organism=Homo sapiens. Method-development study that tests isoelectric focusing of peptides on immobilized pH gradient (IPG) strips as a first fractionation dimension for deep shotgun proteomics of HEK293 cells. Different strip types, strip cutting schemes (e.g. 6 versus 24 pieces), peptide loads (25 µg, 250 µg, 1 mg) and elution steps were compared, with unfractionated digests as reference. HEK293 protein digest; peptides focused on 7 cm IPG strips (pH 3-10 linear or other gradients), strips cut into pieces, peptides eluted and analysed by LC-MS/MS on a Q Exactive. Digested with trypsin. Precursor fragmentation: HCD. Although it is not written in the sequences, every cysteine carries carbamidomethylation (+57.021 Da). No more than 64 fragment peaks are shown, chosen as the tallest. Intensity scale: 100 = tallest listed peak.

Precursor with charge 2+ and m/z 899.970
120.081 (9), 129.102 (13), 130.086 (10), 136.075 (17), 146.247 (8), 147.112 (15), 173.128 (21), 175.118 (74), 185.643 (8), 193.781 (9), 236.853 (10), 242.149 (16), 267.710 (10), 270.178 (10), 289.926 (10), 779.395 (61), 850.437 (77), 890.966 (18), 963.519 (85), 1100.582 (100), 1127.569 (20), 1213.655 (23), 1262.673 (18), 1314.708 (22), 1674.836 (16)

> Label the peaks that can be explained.
- y9, 1100.582
- y8, 963.519
- y7, 850.437
- y1, 175.118
- y6, 779.395
- y10, 1213.655
- y11, 1314.708
- precursor-H2O^2, 890.966
- imm. Y, 136.075
- b2, 242.149

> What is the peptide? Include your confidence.
LQNETLHLAVNYIDR
How sure: 0.99
Could also be: none close

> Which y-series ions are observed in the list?
y1, y6, y7, y8, y9, y10 and y11.

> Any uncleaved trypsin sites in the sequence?
None present.